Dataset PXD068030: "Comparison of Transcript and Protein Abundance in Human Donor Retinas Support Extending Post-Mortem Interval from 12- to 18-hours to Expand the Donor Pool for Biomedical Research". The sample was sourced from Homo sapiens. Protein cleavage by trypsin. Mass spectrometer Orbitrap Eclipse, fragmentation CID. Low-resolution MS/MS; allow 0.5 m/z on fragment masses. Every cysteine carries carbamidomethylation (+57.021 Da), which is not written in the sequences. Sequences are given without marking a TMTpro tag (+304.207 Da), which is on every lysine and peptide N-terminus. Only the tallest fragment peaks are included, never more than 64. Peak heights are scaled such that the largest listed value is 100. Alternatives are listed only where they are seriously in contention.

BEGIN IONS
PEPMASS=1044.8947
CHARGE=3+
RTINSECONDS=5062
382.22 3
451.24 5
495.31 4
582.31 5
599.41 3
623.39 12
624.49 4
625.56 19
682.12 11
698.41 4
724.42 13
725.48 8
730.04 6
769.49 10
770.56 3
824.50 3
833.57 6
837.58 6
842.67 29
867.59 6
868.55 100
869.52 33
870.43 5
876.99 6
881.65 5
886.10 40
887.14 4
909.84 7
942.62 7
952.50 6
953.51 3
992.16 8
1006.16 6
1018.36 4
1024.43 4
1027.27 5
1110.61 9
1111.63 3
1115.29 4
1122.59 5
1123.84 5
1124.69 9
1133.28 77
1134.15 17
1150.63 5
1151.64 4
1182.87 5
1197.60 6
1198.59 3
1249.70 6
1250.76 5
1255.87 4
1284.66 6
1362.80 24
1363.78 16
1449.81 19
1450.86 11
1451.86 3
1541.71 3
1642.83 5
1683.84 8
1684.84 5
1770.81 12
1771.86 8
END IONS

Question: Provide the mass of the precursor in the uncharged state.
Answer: Using (m/z − 1.00728) × 3, the mass is 3131.662 Da.

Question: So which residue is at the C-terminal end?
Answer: K, that is, lysine.

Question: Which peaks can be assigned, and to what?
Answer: 451.24 [y1], 623.39 [y3], 724.42 [y4], 837.58 [y5], 952.50 [y6], 1110.61 [y8], 1197.60 [y9], 1284.66 [y10], 730.04 [y12^2+], 1683.84 [y14], 842.67 [y14^2+], 1770.81 [y15], 886.10 [y15^2+], 942.62 [y16^2+], 992.16 [y17^2+], 1133.28 [y20^2+], 1182.87 [y21^2+], 599.41 [b2], 698.41 [b3], 769.49 [b4], 868.55 [b5], 1150.63 [b8], 1249.70 [b9], 625.56 [b9^2+], 1362.80 [b10], 682.12 [b10^2+], 1449.81 [b11], 881.65 [b14^2+], 1255.87 [b22^2+], 833.57 [y14-H2O^2+], 876.99 [y15-H2O^2+], 624.49 [y3 iso1], 770.56 [b4 iso1], 869.52 [b5 iso1], 953.51 [y6 iso1], 1111.63 [y8 iso1], 1151.64 [b8 iso1], 1198.59 [y9 iso1], 1250.76 [b9 iso1], 1363.78 [b10 iso1], 1450.86 [b11 iso1], 1684.84 [y14 iso1], 1771.86 [y15 iso1]

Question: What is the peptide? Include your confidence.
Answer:
1. FFVAVPGQVISPQSSSSGTDLTGDK (99%)